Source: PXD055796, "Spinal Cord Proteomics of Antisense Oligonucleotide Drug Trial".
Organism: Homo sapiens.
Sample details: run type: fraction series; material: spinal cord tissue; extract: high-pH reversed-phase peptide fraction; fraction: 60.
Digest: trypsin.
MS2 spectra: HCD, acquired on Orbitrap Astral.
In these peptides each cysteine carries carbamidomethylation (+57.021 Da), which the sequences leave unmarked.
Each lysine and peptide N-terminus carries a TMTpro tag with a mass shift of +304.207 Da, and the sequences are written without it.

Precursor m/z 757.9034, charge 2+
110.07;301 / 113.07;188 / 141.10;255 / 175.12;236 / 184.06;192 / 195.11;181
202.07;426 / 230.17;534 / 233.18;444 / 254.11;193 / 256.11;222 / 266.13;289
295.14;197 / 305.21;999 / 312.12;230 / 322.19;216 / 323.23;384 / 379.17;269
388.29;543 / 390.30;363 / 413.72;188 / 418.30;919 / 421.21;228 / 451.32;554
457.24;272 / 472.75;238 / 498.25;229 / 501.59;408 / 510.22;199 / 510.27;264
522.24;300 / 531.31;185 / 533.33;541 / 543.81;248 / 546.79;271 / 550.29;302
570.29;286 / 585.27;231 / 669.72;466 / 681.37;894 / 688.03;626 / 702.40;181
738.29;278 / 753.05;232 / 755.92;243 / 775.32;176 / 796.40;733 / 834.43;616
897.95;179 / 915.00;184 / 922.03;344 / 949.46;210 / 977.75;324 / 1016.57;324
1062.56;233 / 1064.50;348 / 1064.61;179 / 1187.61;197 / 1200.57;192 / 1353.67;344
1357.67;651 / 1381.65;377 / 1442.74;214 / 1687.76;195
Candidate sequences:
#1 IDWDDDK, probability 0.99
Chemical formula: C55[13C]14H105N11[15N]4O22 | Bonds covered: 6 of 6 | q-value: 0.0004 | Observed mass: 1513.792 Da
Peak labels: 451.32 [y1], 681.37 [y3], 796.40 [y4], 418.30 [b1], 533.33 [b2], 834.43 [b4], 949.46 [b5], 1064.50 [b6], 390.30 [a1], 305.21 [intact tag]